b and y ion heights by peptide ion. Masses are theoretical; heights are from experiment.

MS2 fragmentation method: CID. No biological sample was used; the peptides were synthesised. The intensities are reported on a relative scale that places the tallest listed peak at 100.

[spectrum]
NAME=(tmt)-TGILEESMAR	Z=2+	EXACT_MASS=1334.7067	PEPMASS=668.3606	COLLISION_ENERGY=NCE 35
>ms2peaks
1. 246.1561 <3> = y2
2. 331.2179 <20> = b1
3. 361.6605 <1> = y6++
4. 377.1966 <8> = y3
5. 388.2393 <22> = b2
6. 418.2025 <1> = y7++
7. 464.2286 <100> = y4
8. 474.7446 <5> = y8++
9. 501.3234 <45> = b3
10. 503.2553 <2> = y9++
11. 593.2712 <69> = y5
12. 614.4075 <41> = b4
13. 722.3138 <18> = y6
14. 743.4501 <83> = b5
15. 835.3978 <43> = y7
16. 872.4927 <83> = b6
17. 948.4819 <9> = y8
18. 959.5247 <31> = b7
19. 1005.5034 <45> = y9
20. 1090.5652 <21> = b8
21. 1161.6023 <39> = b9

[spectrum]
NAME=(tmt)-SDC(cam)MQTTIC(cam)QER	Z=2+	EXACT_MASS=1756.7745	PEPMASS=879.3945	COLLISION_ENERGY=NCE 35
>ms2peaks
1. 304.1616 <2> = y2
2. 317.2022 <9> = b1
3. 432.2201 <74> = y3
4. 518.2480 <5> = y8++
5. 592.2598 <42> = b3
6. 705.3348 <15> = y5
7. 723.3003 <19> = b4
8. 806.3825 <21> = y6
9. 851.3589 <37> = b5
10. 907.4302 <27> = y7
11. 952.4066 <18> = b6
12. 1035.4888 <34> = y8
13. 1053.4542 <22> = b7
14. 1166.5383 <47> = b8
15. 1326.5690 <100> = b9
16. 1441.5868 <16> = y11
17. 1454.6276 <8> = b10
18. 1583.6702 <27> = b11

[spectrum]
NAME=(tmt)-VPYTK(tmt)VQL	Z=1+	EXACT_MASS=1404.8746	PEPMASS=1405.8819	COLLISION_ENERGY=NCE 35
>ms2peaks
1. 589.3547 <1> = b3
2. 690.4024 <2> = b4
3. 716.4868 <3> = y4
4. 817.5345 <5> = y5
5. 1047.6603 <22> = b5
6. 1077.6505 <100> = y7
7. 1146.7288 <29> = b6
8. 1274.7872 <23> = b7

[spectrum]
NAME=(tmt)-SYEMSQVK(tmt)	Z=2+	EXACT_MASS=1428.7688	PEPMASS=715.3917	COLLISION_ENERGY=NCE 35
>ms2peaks
1. 317.2022 <23> = b1
2. 376.2757 <69> = y1
3. 475.3441 <38> = y2
4. 480.2656 <24> = b2
5. 603.4027 <21> = y3
6. 609.3082 <100> = b3
7. 690.4348 <61> = y4
8. 740.3486 <34> = b4
9. 821.4752 <78> = y5
10. 827.3807 <25> = b5
11. 950.5178 <37> = y6
12. 955.4393 <58> = b6
13. 1054.5077 <53> = b7
14. 1113.5812 <36> = y7

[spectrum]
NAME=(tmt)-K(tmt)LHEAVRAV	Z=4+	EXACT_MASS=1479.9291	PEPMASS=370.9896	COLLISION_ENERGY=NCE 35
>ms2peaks
1. 189.1234 <2> = y2
2. 222.6501 <1> = y4++
3. 279.8619 <16> = b3+++
4. 294.2177 <4> = b1++
5. 322.6899 <48> = y6++
6. 345.2245 <12> = y3
7. 346.5551 <100> = b5+++
8. 350.7597 <34> = b2++
9. 391.2194 <1> = y7++
10. 419.2892 <80> = b3++
11. 431.6116 <2> = b7+++
12. 444.2929 <18> = y4
13. 455.2906 <1> = b8+++
14. 483.8105 <7> = b4++
15. 515.3300 <24> = y5
16. 519.3290 <3> = b5++
17. 644.3726 <7> = y6

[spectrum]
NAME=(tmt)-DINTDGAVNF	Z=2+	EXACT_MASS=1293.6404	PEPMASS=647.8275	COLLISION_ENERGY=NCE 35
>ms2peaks
1. 280.1292 <34> = y2
2. 345.1971 <3> = b1
3. 379.1976 <8> = y3
4. 450.2347 <4> = y4
5. 458.2812 <34> = b2
6. 507.2562 <9> = y5
7. 572.3242 <11> = b3
8. 622.2831 <8> = y6
9. 673.3718 <6> = b4
10. 723.3308 <4> = y7
11. 788.3987 <11> = b5
12. 837.3737 <4> = y8
13. 845.4202 <8> = b6
14. 916.4573 <59> = b7
15. 950.4578 <2> = y9
16. 1015.5258 <100> = b8
17. 1129.5687 <2> = b9

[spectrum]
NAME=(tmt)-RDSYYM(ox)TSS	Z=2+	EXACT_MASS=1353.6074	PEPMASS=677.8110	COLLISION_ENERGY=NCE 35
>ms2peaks
1. 294.1296 <5> = y3
2. 376.2004 <4> = b4++
3. 386.2713 <6> = b1
4. 441.1650 <6> = y4
5. 457.7321 <20> = b5++
6. 501.2982 <69> = b2
7. 531.2498 <44> = b6++
8. 581.7737 <53> = b7++
9. 588.3303 <10> = b3
10. 604.2283 <12> = y5
11. 625.2897 <100> = b8++
12. 751.3936 <13> = b4
13. 767.2916 <3> = y6
14. 854.3237 <11> = y7
15. 914.4570 <20> = b5
16. 969.3506 <2> = y8
17. 1061.4923 <9> = b6
18. 1162.5400 <4> = b7

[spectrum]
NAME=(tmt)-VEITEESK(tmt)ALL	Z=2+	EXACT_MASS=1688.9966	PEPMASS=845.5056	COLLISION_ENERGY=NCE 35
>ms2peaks
1. 329.2386 <7> = b1
2. 458.2812 <20> = b2
3. 560.3266 <1> = y8++
4. 571.3653 <11> = b3
5. 616.8686 <6> = y9++
6. 672.4130 <6> = b4
7. 673.4810 <11> = y4
8. 681.3899 <2> = y10++
9. 687.8976 <38> = b8++
10. 723.4162 <62> = b9++
11. 760.5130 <15> = y5
12. 779.9583 <100> = b10++
13. 801.4556 <14> = b5
14. 889.5556 <7> = y6
15. 930.4982 <11> = b6
16. 1017.5302 <3> = b7
17. 1018.5982 <6> = y7
18. 1119.6459 <16> = y8
19. 1232.7300 <10> = y9
20. 1361.7726 <11> = y10

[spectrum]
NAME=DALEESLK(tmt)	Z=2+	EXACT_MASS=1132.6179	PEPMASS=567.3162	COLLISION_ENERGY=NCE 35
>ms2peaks
1. 187.0713 <4> = b2
2. 300.1554 <7> = b3
3. 376.2757 <100> = y1
4. 417.7422 <7> = y5++
5. 429.1980 <15> = b4
6. 474.2842 <22> = y6++
7. 489.3598 <32> = y2
8. 509.8027 <7> = y7++
9. 558.2406 <69> = b5
10. 576.3918 <38> = y3
11. 645.2726 <20> = b6
12. 705.4344 <31> = y4
13. 758.3567 <30> = b7
14. 834.4770 <18> = y5

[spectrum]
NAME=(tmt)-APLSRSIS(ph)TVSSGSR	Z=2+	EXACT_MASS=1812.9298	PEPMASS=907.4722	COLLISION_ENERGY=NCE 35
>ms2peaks
1. 301.2073 <11> = b1
2. 319.1725 <2> = y3
3. 398.2601 <1> = b2
4. 406.2045 <6> = y4
5. 487.2212 <7> = y9++
6. 493.2365 <14> = y5
7. 511.3441 <4> = b3
8. 530.7372 <6> = y10++
9. 561.2995 <4> = b8++
10. 592.3049 <14> = y6
11. 598.3762 <3> = b4
12. 652.3037 <2> = y12++
13. 661.3575 <3> = b10++
14. 693.3526 <48> = y7
15. 704.8736 <3> = b11++
16. 708.8458 <65> = y13++
17. 748.3896 <7> = b12++
18. 754.4773 <24> = b5
19. 757.3721 <31> = y14++
20. 776.9003 <6> = b13++
21. 820.4163 <22> = b14++
22. 841.5093 <31> = b6
23. 860.3510 <100> = y8
24. 954.5934 <16> = b7
25. 973.4350 <2> = y9
26. 1060.4670 <12> = y10
27. 1121.5918 <1> = b8
28. 1216.5681 <3> = y11
29. 1222.6394 <2> = b9
30. 1303.6002 <9> = y12
31. 1321.7079 <9> = b10
32. 1416.6842 <12> = y13
33. 1495.7719 <2> = b12
34. 1513.7371 <17> = y14
35. 1552.7933 <2> = b13
36. 1639.8254 <15> = b14

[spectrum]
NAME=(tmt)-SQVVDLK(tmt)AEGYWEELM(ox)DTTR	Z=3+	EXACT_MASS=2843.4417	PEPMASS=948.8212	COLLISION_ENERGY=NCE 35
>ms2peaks
1. 377.2143 <33> = y3
2. 445.2608 <11> = b2
3. 544.3292 <11> = b3
4. 614.8869 <22> = b7++
5. 643.3976 <11> = b4
6. 650.4055 <22> = b8++
7. 714.9268 <78> = b9++
8. 743.4375 <11> = b10++
9. 758.4246 <100> = b5
10. 824.9692 <22> = b11++
11. 881.4033 <11> = y7
12. 918.0088 <33> = b12++
13. 982.5301 <44> = b13++
14. 1044.0195 <89> = y15++
15. 1047.0514 <56> = b14++
16. 1103.5934 <22> = b15++
17. 1234.6246 <44> = b17++
18. 1335.6722 <11> = b19++
19. 1416.6100 <11> = y11

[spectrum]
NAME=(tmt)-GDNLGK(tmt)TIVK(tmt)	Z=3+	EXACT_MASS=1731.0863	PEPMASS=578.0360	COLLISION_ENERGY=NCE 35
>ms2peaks
1. 188.6415 <2> = y1++
2. 287.1917 <3> = b1
3. 376.2757 <32> = y1
4. 402.2186 <50> = b2
5. 475.3441 <32> = y2
6. 516.2615 <11> = b3
7. 522.3161 <28> = b6++
8. 523.8705 <11> = y5++
9. 552.3813 <25> = y6++
10. 588.4282 <14> = y3
11. 608.9233 <15> = y7++
12. 629.3456 <54> = b4
13. 665.9448 <100> = y8++
14. 678.9162 <26> = b9++
15. 686.3671 <5> = b5
16. 689.4759 <26> = y4
17. 723.4583 <8> = y9++
18. 1043.6250 <1> = b6
19. 1103.7552 <2> = y6
20. 1257.7567 <1> = b8

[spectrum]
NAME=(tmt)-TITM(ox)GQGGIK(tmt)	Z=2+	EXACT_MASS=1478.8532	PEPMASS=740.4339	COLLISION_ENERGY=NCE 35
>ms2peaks
1. 331.2179 <52> = b1
2. 376.2757 <100> = y1
3. 444.3019 <63> = b2
4. 468.2627 <2> = y7++
5. 489.3598 <12> = y2
6. 518.7866 <4> = y8++
7. 545.3496 <46> = b3
8. 546.3813 <40> = y3
9. 575.3286 <2> = y9++
10. 603.4027 <70> = y4
11. 692.3850 <46> = b4
12. 749.4065 <5> = b5
13. 788.4828 <68> = y6
14. 877.4651 <33> = b6
15. 934.4865 <24> = b7
16. 935.5182 <27> = y7
17. 991.5080 <15> = b8
18. 1036.5658 <66> = y8
19. 1104.5920 <58> = b9
20. 1149.6499 <24> = y9